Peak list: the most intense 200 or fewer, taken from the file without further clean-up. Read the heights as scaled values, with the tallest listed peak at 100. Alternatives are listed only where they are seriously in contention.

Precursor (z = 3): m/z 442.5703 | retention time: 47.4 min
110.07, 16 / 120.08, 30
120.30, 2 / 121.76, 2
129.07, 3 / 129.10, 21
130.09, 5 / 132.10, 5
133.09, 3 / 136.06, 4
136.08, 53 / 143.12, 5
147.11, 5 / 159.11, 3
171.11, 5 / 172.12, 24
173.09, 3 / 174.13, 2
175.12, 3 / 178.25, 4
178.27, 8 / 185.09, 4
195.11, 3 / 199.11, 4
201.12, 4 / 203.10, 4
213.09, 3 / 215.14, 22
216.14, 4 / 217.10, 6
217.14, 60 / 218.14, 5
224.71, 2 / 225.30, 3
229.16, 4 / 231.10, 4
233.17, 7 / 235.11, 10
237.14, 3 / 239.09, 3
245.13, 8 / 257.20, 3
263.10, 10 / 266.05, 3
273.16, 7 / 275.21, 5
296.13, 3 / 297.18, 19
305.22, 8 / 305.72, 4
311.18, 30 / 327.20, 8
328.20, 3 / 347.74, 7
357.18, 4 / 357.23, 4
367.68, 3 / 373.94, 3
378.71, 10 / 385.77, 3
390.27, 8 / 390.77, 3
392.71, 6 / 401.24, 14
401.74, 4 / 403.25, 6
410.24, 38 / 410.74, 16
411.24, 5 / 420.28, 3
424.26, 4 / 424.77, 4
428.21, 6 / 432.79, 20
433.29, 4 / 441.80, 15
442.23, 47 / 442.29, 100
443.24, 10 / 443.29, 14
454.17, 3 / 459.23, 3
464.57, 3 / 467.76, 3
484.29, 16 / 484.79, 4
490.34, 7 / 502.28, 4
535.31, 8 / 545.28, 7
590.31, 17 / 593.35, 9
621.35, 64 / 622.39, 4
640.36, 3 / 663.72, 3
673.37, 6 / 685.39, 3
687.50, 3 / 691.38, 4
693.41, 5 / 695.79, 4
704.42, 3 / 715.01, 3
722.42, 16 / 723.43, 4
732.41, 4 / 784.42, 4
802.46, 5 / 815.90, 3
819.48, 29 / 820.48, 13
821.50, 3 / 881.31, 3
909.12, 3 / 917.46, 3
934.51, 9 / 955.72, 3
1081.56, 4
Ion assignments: 147.11 y1; 275.21 y2; 490.34 y4; 722.42 y6; 819.48 y7; 410.24 y7++; 934.51 y8; 467.76 y8++; 1081.56 y9; 245.13 b2; 590.31 b10++; 129.10 y1-H2O; 130.09 y1-NH3; 257.20 y2-H2O; 704.42 y6-H2O; 802.46 y7-NH3; 401.24 y7-H2O++; 217.14 a2; 545.28 int. PTMSK; 673.37 int. PTMSKK; 120.08 immonium F; 218.14 a2 13C; 401.74 y7-H2O++ 13C; 410.74 y7++ 13C; 411.24 y7++ 13C2; 820.48 y7 13C
What it could be:
* MIFDPTMSKKK: high
Mods: none; Chemical formula: C59H100N14O16S2; Calculated mass: 1324.6883 Da; Precursor error: +0.6 ppm; Explained intensity: 30%; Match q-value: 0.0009; Measured neutral mass: 1324.689 Da; Order not fixed by the main ion series: M1-I2, T6-M7, S8-K9

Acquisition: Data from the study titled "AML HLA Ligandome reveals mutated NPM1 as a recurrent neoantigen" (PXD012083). Species of origin: Homo sapiens. Conditions of this sample: clinical group: acute myeloid leukemia; extract: HLA-bound peptides (immunoprecipitation). Which protease was used? None; the peptides were measured undigested. Fragmentation type: HCD.